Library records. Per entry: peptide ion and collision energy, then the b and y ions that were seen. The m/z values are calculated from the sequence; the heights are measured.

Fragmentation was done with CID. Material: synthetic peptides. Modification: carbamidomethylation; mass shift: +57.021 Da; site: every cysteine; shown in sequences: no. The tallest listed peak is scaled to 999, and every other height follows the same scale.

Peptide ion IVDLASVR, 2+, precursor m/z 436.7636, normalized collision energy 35
175.119	50	y1
213.160	320	b2
216.632	20	y4²⁺
274.187	20	y2
328.187	150	b3
361.219	140	y3
432.257	100	y4
441.271	10	b4
512.308	80	b5
545.341	100	y5
660.367	999	y6
698.408	10	b7
759.436	40	y7

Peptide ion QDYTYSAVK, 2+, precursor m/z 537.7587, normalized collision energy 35
244.093	100	b2
246.181	80	y2
317.218	110	y3
404.250	869	y4
407.156	100	b3
416.216	170	y7²⁺
473.729	290	y8²⁺
508.204	30	b4
567.314	999	y5
668.361	589	y6
671.267	10	b5
831.425	380	y7
928.405	30	b8
946.452	50	y8

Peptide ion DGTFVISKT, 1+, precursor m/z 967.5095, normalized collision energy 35
335.193	60	y3
421.172	150	b4
448.277	240	y4
520.240	659	b5
547.345	110	y5
633.324	639	b6
694.413	80	y6
720.356	420	b7
795.461	60	y7
848.451	609	b8
852.483	999	y8

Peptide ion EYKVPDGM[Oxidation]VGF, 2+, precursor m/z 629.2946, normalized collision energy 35
223.108	70	y2
293.113	10	b2
322.176	40	y3
421.208	70	b3
469.212	40	y4
483.242	40	y9²⁺
518.244	20	b9²⁺
520.277	220	b4
526.233	20	y5
546.755	370	b10²⁺
564.773	10	y10²⁺
617.329	20	b5
641.260	50	y6
732.356	20	b6
738.313	999	y7
837.381	90	y8
936.413	30	b8
965.476	70	y9
1035.482	20	b9
1092.503	10	b10

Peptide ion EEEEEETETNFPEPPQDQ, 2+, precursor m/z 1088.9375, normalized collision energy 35
388.135	10	b3
487.215	30	y4
517.178	20	b4
584.267	999	y5
646.220	30	b5
713.310	20	y6
775.263	90	b6
810.363	749	y7
876.310	70	b7
957.431	460	y8
1005.353	330	b8
1071.474	180	y9